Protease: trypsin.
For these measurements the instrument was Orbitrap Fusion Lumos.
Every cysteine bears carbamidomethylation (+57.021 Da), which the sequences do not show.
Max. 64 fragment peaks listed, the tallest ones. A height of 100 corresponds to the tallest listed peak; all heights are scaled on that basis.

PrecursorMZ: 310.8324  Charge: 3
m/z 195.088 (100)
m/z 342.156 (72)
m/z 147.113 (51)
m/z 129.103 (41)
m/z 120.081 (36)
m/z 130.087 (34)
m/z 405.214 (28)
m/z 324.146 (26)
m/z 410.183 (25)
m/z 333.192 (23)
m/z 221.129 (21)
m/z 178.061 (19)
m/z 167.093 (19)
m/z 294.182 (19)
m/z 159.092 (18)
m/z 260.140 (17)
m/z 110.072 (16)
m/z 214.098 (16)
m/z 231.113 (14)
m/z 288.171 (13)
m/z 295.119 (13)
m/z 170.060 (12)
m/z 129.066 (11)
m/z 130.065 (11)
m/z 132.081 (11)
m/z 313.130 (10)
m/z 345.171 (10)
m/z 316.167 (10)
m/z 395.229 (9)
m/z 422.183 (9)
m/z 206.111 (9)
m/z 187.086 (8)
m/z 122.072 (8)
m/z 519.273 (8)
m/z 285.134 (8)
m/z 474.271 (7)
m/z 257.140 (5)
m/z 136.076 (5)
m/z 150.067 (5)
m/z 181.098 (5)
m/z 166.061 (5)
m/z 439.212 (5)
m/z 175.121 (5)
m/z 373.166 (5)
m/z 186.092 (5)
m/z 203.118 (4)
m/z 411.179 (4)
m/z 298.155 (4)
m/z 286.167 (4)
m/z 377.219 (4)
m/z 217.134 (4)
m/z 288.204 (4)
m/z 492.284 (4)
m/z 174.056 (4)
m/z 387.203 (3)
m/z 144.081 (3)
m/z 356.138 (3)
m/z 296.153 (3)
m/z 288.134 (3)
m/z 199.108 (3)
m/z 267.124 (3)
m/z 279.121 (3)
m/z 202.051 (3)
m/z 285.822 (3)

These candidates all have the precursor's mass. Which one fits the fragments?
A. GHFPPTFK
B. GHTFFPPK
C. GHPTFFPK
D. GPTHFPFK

The answer is A. In terms of matched b and y ions, the counts are 7 for A, 2 for B, 2 for C and 2 for D.

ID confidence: 99%
What each peak is:
147.11 y1 +K
294.18 y2 +F
395.23 y3 +T
492.28 y4 +P
195.09 b2 +GH
342.16 b3 +F
439.21 b4 +P
129.10 y1-H2O
130.09 y1-NH3
377.22 y3-H2O
474.27 y4-H2O
286.17 y5-H2O^2
324.15 b3-H2O
167.09 a2
181.10 internal PT-H2O
199.11 internal PT
257.14 internal HF-CO
285.13 internal HF
110.07 immonium H
120.08 immonium F